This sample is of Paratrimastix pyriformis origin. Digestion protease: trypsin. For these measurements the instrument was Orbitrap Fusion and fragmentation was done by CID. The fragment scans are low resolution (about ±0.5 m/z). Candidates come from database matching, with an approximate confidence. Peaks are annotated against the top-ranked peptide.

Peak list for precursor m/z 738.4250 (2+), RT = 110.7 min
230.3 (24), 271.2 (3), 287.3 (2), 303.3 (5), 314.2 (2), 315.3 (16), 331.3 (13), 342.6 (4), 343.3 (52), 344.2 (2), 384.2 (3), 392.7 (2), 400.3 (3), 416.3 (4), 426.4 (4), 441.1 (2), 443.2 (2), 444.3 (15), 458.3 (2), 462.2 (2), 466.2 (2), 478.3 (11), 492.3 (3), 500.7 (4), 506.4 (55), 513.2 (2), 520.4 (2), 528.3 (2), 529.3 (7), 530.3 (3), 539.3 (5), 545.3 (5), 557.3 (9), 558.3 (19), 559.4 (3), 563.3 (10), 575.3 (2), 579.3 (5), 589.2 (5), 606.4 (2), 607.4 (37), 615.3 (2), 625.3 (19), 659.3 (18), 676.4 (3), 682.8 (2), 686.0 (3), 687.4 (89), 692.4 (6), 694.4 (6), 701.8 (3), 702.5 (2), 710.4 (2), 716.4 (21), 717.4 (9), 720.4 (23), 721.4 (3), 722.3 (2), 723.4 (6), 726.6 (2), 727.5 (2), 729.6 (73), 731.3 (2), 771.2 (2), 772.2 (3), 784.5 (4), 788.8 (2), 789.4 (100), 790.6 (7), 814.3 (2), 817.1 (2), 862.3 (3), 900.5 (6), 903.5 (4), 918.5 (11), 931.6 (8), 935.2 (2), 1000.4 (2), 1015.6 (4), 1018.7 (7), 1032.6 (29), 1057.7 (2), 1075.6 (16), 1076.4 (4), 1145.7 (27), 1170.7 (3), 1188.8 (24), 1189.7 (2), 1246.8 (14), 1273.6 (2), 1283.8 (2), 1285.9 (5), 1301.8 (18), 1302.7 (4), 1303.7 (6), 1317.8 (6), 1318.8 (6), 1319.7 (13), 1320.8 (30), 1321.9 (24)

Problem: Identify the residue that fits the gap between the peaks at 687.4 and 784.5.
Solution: Delta = 97.1; match: proline (P) (residue mass 97.1).

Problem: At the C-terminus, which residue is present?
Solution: Arginine, R.

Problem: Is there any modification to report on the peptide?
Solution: Yes. Reportable: a TMT 6/10/11-plex tag on the N-terminus.

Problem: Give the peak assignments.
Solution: 458.3 (y4) | 789.4 (y7) | 918.5 (y8) | 1032.6 (y9) | 1145.7 (y10) | 331.3 (b1) | 444.3 (b2) | 558.3 (b3) | 687.4 (b4) | 784.5 (b5) | 931.6 (b6) | 1018.7 (b7) | 1075.6 (b8) | 1188.8 (b9) | 1301.8 (b10) | 271.2 (y2-NH3) | 900.5 (y8-H2O) | 1015.6 (y9-NH3) | 426.4 (b2-H2O) | 1057.7 (b8-H2O) | 1170.7 (b9-H2O) | 1283.8 (b10-H2O) | 303.3 (a1) | 416.3 (a2) | 729.6 (parent-H2O++) | 559.4 (b3 isotope) | 790.6 (y7 isotope) | 1076.4 (b8 isotope) | 1189.7 (b9 isotope) | 1302.7 (b10 isotope)

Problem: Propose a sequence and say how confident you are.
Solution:
1. [TMT6plex]-TLNEPFSGIIR (confidence 0.99)

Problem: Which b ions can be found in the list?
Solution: b1, b2, b3, b4, b5, b6, b7, b8, b9 and b10.

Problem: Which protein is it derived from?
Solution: 3'-5' exoribonuclease (PAPYR_3936, A0ABQ8UKZ3), residues 98 to 108.

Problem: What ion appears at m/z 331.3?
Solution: The signal at m/z 331.3 corresponds to b1, namely the first residue (T), charge 1+.